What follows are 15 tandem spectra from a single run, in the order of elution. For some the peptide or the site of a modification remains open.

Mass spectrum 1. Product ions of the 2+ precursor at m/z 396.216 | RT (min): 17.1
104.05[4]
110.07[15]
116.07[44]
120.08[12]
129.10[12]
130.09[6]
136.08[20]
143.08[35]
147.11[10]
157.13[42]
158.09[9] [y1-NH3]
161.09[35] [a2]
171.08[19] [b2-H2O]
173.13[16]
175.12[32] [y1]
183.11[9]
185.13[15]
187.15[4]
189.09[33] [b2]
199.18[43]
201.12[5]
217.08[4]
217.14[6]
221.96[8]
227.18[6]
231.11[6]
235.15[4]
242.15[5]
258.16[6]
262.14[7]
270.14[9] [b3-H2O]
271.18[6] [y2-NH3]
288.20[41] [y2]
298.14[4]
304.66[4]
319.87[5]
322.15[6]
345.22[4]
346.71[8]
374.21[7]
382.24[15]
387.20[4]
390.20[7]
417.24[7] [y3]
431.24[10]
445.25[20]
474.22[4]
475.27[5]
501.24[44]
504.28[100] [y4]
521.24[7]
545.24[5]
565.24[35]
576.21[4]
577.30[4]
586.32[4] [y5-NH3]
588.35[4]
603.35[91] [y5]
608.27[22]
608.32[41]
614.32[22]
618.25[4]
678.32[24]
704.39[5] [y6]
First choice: STVSELR 99%

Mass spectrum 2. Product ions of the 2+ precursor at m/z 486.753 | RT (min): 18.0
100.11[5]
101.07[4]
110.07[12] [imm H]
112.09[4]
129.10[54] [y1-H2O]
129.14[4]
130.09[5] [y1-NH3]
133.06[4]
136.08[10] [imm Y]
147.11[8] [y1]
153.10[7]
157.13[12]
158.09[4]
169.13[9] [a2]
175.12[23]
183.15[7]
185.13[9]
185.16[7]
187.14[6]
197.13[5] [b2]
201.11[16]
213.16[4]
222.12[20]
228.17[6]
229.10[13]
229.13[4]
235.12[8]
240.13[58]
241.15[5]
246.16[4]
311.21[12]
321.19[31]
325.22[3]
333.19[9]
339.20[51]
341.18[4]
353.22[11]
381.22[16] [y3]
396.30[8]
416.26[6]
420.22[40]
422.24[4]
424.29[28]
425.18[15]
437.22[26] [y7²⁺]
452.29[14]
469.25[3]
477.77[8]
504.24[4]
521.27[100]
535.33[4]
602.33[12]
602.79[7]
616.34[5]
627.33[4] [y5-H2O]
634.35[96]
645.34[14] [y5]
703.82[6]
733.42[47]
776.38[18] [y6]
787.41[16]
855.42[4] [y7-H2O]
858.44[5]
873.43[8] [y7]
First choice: VPMYTPHK 90%

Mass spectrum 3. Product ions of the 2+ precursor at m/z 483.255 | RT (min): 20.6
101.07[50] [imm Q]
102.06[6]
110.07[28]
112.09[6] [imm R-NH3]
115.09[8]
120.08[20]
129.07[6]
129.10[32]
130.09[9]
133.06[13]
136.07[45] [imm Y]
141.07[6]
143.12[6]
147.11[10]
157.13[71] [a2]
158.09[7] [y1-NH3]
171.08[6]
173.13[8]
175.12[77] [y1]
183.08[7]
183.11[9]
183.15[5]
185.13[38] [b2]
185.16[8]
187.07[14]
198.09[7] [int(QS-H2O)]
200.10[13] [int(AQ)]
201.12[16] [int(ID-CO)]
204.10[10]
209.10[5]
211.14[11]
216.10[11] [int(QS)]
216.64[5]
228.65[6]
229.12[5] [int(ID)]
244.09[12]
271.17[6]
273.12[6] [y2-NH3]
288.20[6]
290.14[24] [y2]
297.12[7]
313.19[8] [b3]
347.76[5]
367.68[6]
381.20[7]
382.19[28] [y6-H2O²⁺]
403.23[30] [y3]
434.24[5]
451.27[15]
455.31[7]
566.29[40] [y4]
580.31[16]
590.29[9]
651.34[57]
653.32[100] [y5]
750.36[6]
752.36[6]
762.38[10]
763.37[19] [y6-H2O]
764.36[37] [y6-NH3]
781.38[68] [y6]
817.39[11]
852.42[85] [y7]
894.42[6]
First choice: IAQSYIDR 99%

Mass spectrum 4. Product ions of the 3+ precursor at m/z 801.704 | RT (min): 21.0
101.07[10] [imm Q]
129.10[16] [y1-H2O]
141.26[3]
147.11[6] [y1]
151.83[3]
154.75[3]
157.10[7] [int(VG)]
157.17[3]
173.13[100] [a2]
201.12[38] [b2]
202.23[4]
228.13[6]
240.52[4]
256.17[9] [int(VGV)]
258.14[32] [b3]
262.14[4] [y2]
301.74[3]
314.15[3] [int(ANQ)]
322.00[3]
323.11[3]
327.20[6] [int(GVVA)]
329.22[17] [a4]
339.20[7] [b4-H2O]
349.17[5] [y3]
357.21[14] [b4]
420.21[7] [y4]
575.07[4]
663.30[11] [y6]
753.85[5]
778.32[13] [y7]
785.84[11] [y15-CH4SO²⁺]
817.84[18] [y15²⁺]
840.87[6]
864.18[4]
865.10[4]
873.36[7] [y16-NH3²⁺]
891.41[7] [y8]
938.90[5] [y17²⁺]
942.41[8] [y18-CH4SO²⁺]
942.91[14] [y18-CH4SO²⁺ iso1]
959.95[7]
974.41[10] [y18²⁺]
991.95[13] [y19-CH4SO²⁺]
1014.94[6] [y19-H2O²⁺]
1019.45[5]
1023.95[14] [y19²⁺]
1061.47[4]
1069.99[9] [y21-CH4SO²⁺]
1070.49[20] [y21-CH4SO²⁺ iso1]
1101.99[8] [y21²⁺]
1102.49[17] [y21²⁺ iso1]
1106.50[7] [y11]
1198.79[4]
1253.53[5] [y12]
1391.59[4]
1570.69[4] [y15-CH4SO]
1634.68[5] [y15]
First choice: TVGVVANQPM(+15.99)HM(+15.99)SGAIDNEASDK 99%

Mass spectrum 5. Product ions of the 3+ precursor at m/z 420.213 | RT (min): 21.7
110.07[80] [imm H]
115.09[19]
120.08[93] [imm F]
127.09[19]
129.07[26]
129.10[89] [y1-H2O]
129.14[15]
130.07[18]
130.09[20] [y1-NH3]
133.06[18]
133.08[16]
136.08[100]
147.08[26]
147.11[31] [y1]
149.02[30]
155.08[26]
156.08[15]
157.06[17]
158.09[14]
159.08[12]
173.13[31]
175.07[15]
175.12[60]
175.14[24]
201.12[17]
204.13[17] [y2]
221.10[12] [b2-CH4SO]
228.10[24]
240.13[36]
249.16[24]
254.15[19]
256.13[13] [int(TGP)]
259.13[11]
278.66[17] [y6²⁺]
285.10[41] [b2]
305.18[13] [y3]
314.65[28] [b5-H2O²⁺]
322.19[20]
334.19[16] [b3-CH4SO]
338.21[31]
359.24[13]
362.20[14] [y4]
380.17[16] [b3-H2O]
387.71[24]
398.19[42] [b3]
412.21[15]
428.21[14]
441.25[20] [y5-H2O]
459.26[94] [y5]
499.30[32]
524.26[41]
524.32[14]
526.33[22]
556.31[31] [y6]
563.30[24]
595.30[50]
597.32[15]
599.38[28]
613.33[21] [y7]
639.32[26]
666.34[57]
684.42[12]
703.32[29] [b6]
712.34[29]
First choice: HM(+15.99)IFTGPPGTGK 99%

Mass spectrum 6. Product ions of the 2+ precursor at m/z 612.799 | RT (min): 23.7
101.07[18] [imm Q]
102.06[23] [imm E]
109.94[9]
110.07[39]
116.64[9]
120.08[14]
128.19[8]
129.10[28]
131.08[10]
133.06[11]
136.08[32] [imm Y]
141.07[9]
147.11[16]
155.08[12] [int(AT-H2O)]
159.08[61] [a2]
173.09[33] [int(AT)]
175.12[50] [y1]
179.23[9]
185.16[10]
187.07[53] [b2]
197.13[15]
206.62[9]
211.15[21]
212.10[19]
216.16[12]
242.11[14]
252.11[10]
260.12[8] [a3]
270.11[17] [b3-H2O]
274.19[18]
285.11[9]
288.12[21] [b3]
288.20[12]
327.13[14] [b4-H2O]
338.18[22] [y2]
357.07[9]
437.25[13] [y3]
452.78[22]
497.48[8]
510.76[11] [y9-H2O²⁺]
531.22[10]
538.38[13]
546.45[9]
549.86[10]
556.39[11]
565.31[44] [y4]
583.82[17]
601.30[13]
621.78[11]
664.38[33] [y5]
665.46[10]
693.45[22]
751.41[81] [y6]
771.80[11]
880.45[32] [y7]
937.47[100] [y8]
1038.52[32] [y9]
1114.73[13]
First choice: DATGESVQVYR 99%

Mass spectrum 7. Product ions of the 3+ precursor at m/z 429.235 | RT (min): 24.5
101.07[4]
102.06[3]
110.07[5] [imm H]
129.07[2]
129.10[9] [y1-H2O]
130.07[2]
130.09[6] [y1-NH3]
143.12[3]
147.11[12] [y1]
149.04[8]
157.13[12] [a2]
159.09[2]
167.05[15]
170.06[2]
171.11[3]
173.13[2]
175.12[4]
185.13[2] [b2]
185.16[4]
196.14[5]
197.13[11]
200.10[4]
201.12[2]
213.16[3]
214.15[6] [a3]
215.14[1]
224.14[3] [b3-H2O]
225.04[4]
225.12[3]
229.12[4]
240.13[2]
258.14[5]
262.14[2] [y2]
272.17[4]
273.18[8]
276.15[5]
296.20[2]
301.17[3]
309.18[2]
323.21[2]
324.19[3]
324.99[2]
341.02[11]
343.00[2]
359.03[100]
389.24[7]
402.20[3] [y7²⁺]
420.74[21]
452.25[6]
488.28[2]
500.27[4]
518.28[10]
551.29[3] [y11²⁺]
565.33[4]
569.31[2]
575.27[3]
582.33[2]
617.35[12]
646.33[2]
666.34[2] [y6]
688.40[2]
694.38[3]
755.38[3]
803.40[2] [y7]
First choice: ALGAAVHYAAVDK 90%

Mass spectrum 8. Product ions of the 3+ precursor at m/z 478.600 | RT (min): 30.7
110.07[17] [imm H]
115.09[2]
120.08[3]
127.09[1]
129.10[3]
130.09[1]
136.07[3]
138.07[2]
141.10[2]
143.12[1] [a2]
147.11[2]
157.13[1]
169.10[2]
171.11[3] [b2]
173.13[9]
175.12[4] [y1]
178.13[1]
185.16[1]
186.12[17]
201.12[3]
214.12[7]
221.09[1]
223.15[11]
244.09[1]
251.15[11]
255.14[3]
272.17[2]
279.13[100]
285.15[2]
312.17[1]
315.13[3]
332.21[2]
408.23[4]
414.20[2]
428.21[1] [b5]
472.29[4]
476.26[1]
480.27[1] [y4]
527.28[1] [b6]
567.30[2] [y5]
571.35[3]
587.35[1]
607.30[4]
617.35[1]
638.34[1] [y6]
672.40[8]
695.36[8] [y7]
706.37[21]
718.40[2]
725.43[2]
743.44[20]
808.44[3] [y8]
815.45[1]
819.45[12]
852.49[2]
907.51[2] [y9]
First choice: IGDAAVVIGASAPHR 90%
Likely co-fragmented peptide: HLVMFGPR, charge 2, m/z 478.76; its peaks: b2 251.15, y2 272.17, y4 476.26, y5 607.30, y6 706.37, y7 819.45

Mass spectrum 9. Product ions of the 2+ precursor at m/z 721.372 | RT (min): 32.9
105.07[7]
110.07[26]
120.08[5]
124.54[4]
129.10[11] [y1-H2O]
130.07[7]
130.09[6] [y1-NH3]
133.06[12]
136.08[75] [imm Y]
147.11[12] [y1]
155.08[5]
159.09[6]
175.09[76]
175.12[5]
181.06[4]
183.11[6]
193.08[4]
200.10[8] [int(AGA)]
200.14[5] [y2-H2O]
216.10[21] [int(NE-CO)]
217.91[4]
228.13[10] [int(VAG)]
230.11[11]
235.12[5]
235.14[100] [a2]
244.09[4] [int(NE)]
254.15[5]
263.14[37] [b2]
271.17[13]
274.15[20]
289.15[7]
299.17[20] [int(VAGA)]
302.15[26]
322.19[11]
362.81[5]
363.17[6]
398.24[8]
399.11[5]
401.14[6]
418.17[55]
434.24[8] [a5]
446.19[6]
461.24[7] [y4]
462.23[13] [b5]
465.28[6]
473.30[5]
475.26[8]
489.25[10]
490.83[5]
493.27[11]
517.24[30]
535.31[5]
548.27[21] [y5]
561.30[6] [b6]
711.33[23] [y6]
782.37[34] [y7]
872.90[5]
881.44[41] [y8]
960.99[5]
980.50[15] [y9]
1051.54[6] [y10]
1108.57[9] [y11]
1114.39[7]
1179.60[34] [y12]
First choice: YVAGAVVAYSNEAK 99%

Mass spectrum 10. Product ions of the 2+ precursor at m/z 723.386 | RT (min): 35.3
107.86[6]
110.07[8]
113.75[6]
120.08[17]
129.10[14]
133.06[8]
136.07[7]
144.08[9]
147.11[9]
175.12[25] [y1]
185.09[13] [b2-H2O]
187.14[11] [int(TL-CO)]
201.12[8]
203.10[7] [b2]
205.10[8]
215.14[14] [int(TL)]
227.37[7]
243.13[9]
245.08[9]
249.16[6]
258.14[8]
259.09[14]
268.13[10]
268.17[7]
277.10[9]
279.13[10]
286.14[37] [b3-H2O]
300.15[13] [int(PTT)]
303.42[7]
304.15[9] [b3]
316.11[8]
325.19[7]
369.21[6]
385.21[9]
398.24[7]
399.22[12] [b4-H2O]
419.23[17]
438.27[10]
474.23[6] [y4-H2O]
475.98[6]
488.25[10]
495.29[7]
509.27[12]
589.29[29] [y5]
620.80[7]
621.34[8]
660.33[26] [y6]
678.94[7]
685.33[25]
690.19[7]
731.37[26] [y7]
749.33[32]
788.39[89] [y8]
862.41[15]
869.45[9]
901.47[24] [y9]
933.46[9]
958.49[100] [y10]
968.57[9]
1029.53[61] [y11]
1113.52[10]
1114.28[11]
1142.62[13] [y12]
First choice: TTTLAGLGAAPTTDR 99%

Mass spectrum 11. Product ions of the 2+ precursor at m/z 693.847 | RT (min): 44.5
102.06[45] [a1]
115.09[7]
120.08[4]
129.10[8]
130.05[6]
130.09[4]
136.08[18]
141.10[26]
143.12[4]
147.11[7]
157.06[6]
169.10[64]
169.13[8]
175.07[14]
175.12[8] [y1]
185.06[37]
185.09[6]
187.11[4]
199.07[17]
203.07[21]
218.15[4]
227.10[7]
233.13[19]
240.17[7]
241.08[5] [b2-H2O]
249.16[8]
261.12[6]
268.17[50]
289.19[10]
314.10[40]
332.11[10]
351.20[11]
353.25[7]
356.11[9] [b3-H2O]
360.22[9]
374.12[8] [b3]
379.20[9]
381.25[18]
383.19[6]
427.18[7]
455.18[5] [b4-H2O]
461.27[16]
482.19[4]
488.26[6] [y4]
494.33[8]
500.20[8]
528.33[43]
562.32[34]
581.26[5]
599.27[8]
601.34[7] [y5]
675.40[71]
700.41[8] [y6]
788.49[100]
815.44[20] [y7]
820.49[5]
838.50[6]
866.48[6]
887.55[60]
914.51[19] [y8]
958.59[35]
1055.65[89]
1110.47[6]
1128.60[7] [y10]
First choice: EEDVVDVINQAR 90%
Likely co-fragmented peptide: DSEPAVILTTAAAK, charge 2, m/z 693.88; its peaks: y1 147.11, b2 203.07, y2 218.15, y3 289.19, b3 332.11, y4 360.22, y5 461.27, b5 500.20, y6 562.32, b6 599.27, y7 675.40, y8 788.49, y9 887.55, y10 958.59, y11 1055.65

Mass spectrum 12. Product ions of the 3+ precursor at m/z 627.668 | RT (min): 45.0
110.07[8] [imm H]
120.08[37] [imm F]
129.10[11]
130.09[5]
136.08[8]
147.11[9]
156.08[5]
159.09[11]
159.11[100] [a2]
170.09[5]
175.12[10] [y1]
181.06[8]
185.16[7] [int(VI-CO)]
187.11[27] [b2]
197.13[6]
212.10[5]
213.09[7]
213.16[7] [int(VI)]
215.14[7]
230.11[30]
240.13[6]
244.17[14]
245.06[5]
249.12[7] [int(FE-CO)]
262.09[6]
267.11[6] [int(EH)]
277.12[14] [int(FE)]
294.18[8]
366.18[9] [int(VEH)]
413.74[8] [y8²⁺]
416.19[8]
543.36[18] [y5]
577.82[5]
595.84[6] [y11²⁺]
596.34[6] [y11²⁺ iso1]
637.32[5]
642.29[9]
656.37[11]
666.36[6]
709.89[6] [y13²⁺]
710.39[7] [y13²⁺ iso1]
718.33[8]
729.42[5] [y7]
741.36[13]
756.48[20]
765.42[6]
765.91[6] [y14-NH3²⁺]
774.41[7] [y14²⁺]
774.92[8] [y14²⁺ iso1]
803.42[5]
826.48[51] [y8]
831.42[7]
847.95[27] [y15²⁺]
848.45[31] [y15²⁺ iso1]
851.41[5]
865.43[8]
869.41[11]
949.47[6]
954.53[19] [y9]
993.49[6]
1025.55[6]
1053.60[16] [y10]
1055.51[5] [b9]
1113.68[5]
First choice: SVFEVEHVQPGEGVIVR 99%

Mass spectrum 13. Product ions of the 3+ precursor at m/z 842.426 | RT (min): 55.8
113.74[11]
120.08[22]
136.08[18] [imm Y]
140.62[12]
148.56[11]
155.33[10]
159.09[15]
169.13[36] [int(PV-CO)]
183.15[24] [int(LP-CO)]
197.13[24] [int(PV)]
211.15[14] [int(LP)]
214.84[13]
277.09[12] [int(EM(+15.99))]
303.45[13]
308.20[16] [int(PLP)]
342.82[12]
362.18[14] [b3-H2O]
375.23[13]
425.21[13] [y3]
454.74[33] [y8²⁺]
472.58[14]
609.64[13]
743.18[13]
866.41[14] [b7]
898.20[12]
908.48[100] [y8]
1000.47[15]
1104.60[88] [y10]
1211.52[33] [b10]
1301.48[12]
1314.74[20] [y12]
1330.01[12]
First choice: HELPLEM(+15.99)ESEPLPVPTTAIYSR 60%

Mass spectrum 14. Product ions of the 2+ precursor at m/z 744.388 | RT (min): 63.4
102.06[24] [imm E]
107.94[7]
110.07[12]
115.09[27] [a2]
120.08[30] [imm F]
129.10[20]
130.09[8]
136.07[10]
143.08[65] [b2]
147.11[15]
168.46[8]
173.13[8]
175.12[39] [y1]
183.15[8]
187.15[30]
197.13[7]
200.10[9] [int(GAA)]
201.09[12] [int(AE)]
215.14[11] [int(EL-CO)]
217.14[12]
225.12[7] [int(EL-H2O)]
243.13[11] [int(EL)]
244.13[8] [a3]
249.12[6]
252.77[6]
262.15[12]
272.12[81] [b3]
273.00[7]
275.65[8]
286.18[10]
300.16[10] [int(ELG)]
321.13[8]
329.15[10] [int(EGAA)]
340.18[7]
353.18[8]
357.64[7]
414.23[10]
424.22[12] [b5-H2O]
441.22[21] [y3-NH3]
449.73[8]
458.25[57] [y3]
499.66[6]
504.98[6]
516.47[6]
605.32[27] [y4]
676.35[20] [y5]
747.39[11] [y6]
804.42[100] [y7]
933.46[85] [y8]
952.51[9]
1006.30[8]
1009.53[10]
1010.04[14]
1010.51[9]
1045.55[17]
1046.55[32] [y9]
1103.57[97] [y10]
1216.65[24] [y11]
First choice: AAELGLEGAAFPWR 99%

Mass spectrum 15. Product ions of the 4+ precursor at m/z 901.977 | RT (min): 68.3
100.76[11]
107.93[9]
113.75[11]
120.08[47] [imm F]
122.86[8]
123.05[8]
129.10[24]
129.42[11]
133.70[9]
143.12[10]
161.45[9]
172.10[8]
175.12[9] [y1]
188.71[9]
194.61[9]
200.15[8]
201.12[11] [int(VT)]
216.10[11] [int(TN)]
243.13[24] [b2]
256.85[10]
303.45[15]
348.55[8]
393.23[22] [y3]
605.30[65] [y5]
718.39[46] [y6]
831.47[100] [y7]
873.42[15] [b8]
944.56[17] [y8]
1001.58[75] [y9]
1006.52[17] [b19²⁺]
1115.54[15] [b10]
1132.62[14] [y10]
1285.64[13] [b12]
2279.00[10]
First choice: LEVANM(+15.99)QAELVAKPSVSVEFVTNMGIIIPDFAR 90%

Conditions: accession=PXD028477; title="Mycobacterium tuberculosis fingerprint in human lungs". The study's record names Homo sapiens and Mycobacterium tuberculosis H37Rv. Sample details: material: exhaled breath condensate; extract: total protein, trypsin digest. Cleavage enzyme: trypsin. The data come from Q Exactive HF-X.